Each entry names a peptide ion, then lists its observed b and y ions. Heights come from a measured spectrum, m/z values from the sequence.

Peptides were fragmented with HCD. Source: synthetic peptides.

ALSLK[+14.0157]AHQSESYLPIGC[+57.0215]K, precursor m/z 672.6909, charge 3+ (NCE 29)
147.113; 0.04 [y1] / 185.128; 0.14 [b2] /
272.160; 0.03 [b3] / 287.655; 0.04 [y5^2+] /
307.143; 0.05 [y2] / 364.165; 0.27 [y3] /
432.259; 0.39 [b8^2+] / 475.775; 0.26 [b9^2+] /
540.296; 0.30 [b10^2+] / 574.302; 1.00 [y5] /
583.812; 0.40 [b11^2+] / 598.392; 0.05 [b6] /
641.311; 0.04 [y11^2+] / 665.344; 0.19 [b12^2+] /
687.386; 0.21 [y6] / 721.886; 0.34 [b13^2+] /
735.451; 0.30 [b7] / 816.414; 0.13 [y14^2+] /
850.449; 0.13 [y7] / 872.956; 0.11 [y15^2+] /
916.472; 0.92 [y16^2+] / 937.481; 0.33 [y8] /
1066.524; 0.18 [y9] / 1153.556; 0.28 [y10] /
1442.764; 0.04 [b13]

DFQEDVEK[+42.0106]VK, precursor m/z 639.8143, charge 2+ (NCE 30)
147.113; 0.36 [y1] / 246.181; 0.15 [y2] /
263.103; 0.34 [b2] / 391.161; 0.25 [b3] /
416.287; 0.25 [y3] / 508.767; 0.22 [y8^2+] /
520.204; 0.07 [b4] / 545.329; 0.59 [y4] /
582.301; 0.08 [y9^2+] / 644.398; 0.34 [y5] /
734.299; 0.03 [b6] / 759.425; 0.73 [y6] /
888.467; 1.00 [y7] / 1016.526; 0.38 [y8]

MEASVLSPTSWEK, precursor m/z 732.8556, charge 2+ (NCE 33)
147.113; 0.07 [y1] / 261.090; 1.00 [b2] /
276.155; 0.08 [y2] / 332.127; 0.40 [b3] /
374.187; 0.02 [y6^2+] / 419.159; 0.14 [b4] /
462.235; 0.16 [y3] / 518.228; 0.05 [b5] /
549.267; 0.17 [y4] / 631.312; 0.01 [b6] /
650.314; 0.04 [y5] / 747.367; 0.81 [y6] /
834.399; 0.86 [y7] / 947.483; 0.90 [y8] /
1003.477; 0.06 [b10] / 1046.552; 0.27 [y9] /
1133.584; 0.30 [y10] / 1204.621; 0.40 [y11] /
1333.663; 0.04 [y12]

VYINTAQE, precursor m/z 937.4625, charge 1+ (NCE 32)
263.139; 1.00 [b2] / 276.119; 0.33 [y2] /
376.223; 0.23 [b3] / 448.204; 0.15 [y4] /
490.266; 0.15 [b4] / 591.314; 0.12 [b5]

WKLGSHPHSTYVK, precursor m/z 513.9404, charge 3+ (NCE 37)
147.113; 0.77 [y1] / 158.094; 0.02 [b2^2+] /
246.181; 0.31 [y2] / 315.182; 0.09 [b2] /
367.695; 0.19 [y6^2+] / 409.245; 0.08 [y3] /
416.222; 0.30 [y7^2+] / 428.266; 0.09 [b3] /
484.751; 0.10 [y8^2+] / 510.292; 0.09 [y4] /
556.778; 0.23 [y10^2+] / 597.324; 0.35 [y5] /
613.320; 0.57 [y11^2+] / 677.367; 0.17 [y12^2+] /
709.378; 0.08 [b6] / 734.383; 0.24 [y6] /
831.436; 1.00 [y7] / 968.495; 0.04 [y8] /
1055.527; 0.02 [y9] / 1112.548; 0.10 [y10]

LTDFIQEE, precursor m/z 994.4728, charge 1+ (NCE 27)
148.060; 0.18 [y1] / 215.139; 0.07 [b2] /
277.103; 0.07 [y2] / 330.166; 0.38 [b3] /
405.162; 0.40 [y3] / 477.234; 1.00 [b4] /
518.246; 0.16 [y4] / 590.318; 0.42 [b5] /
665.314; 0.05 [y5] / 718.377; 0.24 [b6] /
780.341; 0.01 [y6] / 847.420; 0.19 [b7] /
881.389; 0.01 [y7]

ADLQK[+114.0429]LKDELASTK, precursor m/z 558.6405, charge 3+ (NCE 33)
147.113; 0.21 [y1] / 187.071; 0.34 [b2] /
248.160; 0.22 [y2] / 300.155; 0.13 [b3] /
335.193; 0.27 [y3] / 406.230; 0.30 [y4] /
428.214; 0.05 [b4] / 446.243; 0.17 [y8^2+] /
502.785; 0.17 [y9^2+] / 519.314; 0.19 [y5] /
623.854; 0.95 [y10^2+] / 648.356; 0.18 [y6] /
670.352; 0.15 [b5] / 687.883; 0.59 [y11^2+] /
744.425; 1.00 [y12^2+] / 763.383; 0.54 [y7] /
783.436; 0.04 [b6] / 801.938; 0.72 [y13^2+] /
891.478; 0.26 [y8] / 1004.562; 0.25 [y9] /
1246.700; 0.10 [y10]

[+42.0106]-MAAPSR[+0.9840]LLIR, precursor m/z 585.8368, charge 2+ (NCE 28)
175.119; 0.04 [y1] / 245.095; 0.73 [b2] /
288.203; 0.04 [y2] / 316.133; 0.13 [b3] /
401.287; 0.03 [y3] / 428.274; 0.54 [y7^2+] /
463.793; 0.12 [y8^2+] / 514.371; 0.04 [y4] /
671.456; 0.03 [y5] / 758.488; 0.05 [y6] /
855.541; 1.00 [y7] / 926.578; 0.07 [y8] /
997.615; 0.05 [y9]

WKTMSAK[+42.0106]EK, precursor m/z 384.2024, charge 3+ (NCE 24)
147.113; 0.15 [y1] / 223.634; 0.05 [y3^2+] /
259.153; 0.09 [y4^2+] / 276.155; 0.23 [y2] /
302.669; 0.10 [y5^2+] / 315.182; 0.05 [b2] /
368.189; 0.02 [y6^2+] / 416.229; 0.08 [b3] /
446.261; 0.89 [y3] / 482.760; 0.68 [y8^2+] /
517.298; 0.77 [y4] / 547.270; 0.04 [b4] /
604.330; 1.00 [y5] / 634.302; 0.05 [b5] /
705.339; 0.05 [b6] / 735.371; 0.21 [y6] /
836.418; 0.27 [y7]

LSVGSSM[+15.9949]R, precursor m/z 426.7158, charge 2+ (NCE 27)
175.119; 0.02 [y1] / 201.123; 0.35 [b2] /
326.658; 0.20 [y6^2+] / 370.174; 0.02 [y7^2+] /
409.186; 0.06 [y3] / 496.218; 0.15 [y4] /
553.240; 1.00 [y5] / 652.308; 0.59 [y6] /
739.340; 0.49 [y7]

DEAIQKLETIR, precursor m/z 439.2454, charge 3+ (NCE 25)
175.119; 0.02 [y1] / 245.077; 0.34 [b2] /
288.203; 0.01 [y2] / 316.114; 0.11 [b3] /
380.240; 0.07 [y6^2+] / 389.251; 0.09 [y3] /
429.198; 0.02 [b4] / 444.269; 0.14 [y7^2+] /
500.811; 0.28 [y8^2+] / 518.293; 0.12 [y4] /
536.330; 1.00 [y9^2+] / 600.851; 0.02 [y10^2+] /
631.377; 0.13 [y5] / 759.472; 0.11 [y6] /
887.531; 0.05 [y7]